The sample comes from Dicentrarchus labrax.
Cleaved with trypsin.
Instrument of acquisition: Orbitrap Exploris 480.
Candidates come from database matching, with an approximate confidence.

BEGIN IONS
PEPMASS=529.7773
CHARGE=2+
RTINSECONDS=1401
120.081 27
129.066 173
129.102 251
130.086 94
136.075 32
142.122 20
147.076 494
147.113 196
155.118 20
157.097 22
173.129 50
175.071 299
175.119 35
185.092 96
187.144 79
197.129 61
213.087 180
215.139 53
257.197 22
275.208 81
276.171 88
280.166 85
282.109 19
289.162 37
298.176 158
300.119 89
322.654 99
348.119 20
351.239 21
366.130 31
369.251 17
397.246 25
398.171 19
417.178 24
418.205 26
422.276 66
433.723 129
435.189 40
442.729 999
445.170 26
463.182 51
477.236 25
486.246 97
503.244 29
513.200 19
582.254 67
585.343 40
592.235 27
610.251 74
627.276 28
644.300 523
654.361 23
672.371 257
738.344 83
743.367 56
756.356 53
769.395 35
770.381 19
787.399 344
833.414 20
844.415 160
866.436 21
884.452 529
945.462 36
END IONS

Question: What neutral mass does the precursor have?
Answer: 1057.540 Da = 2 × (m/z − 1.00728).

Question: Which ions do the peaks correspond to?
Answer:
175.12: y1
187.14: a2
197.13: b2-H2O
215.14: b2
289.16: y2
298.18: b3-H2O
322.65: y5^2+
397.25: b4-H2O
418.21: y3
627.28: y5-NH3
644.30: y5
743.37: y6
844.42: y7
945.46: y8

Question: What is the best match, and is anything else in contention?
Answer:
- LTTVPEENR, probability 0.99